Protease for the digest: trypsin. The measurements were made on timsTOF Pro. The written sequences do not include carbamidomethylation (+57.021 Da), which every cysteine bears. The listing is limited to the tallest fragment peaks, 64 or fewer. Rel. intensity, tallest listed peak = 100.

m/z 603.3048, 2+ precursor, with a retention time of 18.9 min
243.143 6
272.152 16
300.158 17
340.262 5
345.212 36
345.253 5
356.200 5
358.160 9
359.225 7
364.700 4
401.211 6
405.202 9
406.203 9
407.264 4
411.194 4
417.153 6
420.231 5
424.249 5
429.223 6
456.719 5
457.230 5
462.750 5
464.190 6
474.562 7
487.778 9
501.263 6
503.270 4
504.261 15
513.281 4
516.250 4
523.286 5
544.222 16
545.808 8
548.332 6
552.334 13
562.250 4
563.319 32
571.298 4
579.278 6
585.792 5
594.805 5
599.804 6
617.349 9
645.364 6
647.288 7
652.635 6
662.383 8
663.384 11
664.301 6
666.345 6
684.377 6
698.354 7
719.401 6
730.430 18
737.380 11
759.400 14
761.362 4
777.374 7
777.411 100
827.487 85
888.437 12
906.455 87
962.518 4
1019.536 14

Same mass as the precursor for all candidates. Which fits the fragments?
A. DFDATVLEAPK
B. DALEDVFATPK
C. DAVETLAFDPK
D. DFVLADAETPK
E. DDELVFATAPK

Candidate B.

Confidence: 99%
Assignments:
- 300.158: b3
- 345.212: y3
- 358.160: int LED
- 457.230: int LEDV
- 501.263: y9-H2O(2+)
- 544.222: b5
- 563.319: y5
- 645.364: y6-NH3
- 662.383: y6
- 759.400: y7-H2O
- 777.411: y7
- 888.437: y8-H2O
- 906.455: y8
- 1019.536: y9